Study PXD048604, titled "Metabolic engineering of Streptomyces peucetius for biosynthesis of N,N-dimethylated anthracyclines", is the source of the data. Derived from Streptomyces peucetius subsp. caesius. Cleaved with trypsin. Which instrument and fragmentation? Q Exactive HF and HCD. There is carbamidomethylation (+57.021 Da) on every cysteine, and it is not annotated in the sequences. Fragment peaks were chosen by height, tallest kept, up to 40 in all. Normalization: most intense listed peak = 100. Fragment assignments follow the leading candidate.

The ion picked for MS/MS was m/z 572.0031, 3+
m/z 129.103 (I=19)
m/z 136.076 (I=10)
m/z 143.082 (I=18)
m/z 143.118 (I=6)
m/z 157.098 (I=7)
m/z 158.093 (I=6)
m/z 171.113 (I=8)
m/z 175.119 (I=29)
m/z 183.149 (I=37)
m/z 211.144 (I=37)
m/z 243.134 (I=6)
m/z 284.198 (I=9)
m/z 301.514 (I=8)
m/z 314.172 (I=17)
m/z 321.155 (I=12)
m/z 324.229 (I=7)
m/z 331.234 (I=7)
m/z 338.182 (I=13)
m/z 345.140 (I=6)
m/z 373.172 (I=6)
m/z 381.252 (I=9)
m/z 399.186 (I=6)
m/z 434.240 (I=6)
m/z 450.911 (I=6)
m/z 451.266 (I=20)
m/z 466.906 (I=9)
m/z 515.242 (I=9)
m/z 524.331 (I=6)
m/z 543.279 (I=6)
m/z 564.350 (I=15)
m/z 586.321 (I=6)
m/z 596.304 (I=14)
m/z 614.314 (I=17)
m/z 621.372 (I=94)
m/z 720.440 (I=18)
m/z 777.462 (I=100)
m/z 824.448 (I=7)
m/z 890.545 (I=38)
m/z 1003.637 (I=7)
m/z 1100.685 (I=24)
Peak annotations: {"y_1": 175.119, "y_2": 338.182, "y_3": 451.266, "y_4": 564.350, "y_5": 621.372, "y_6": 720.440, "y_7": 777.462, "y_8": 890.545, "y_9": 1003.637, "y_10": 1100.685, "b_2": 143.082, "b_4": 345.140, "b_6": 515.242, "b_7": 614.314, "b_9": 824.448, "y_1-NH3": 158.093, "y_2-NH3": 321.155, "y_3-NH3": 434.240, "b_7-H2O": 596.304, "a_7": 586.321, "GV-CO internal": 129.103, "LG-CO internal": 143.118, "GV internal": 157.098, "LG internal": 171.113, "PL-CO internal": 183.149, "PL internal": 211.144, "LIG internal": 284.198, "PLI internal": 324.229, "SDLG internal": 373.172, "PLIG internal": 381.252, "imm. Y": 136.076}
Candidate: AASDLGVPLIGVGLLYR
ID confidence: 99%
Modified residues: none | Neutral mass: 1712.987 Da | Residues whose order the peaks leave open: S3-D4, L5-G6